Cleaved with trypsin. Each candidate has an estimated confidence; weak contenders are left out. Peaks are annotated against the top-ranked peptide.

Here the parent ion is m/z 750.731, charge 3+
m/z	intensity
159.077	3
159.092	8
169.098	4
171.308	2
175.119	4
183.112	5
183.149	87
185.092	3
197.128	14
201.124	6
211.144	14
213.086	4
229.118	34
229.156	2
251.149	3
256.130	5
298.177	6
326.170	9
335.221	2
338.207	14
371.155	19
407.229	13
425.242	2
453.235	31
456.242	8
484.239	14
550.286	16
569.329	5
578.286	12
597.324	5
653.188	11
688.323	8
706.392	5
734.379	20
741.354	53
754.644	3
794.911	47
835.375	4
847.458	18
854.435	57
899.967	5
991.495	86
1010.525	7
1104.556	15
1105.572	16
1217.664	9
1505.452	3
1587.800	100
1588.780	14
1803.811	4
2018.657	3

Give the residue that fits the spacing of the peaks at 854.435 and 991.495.
Difference 137.060, in line with histidine (H) (residue mass 137.059).

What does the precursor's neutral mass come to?
In daltons, 2249.171, from (m/z − 1.00728) × 3.

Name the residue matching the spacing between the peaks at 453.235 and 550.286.
The gap is 97.051, which matches proline (P), residue mass 97.053.

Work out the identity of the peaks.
[(175.12, "y1"), (578.29, "y5"), (741.35, "y6"), (854.44, "y7"), (991.50, "y8"), (1217.66, "y10"), (1587.80, "y14"), (338.21, "b3"), (453.24, "b4"), (550.29, "b5"), (197.13, "a2"), (425.24, "a4"), (159.08, "int AS"), (169.10, "int PA"), (183.15, "int PI-CO"), (185.09, "int DP-CO"), (201.12, "int LD-CO"), (211.14, "int PI"), (213.09, "int DP"), (229.12, "int LD"), (251.15, "int LH"), (256.13, "int PAS"), (326.17, "int LDP"), (371.16, "int PASD"), (484.24, "int PASDL"), (597.32, "int PASDLL")]

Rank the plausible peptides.
[Gln->pyro-Glu]-QILDPIPASDLLHLYSSQTR (high)

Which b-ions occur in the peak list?
b3, b4 and b5.

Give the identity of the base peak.
m/z 1587.800 corresponds to y14, i.e. the last 14 residues (PASDLLHLYSSQTR), charge 1+.

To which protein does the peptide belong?
Armadillo-like helical domain-containing protein (SMACR_08114, A0A8S8ZCU3), residues 62 to 81.

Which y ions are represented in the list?
y1, y5, y6, y7, y8, y10 and y14.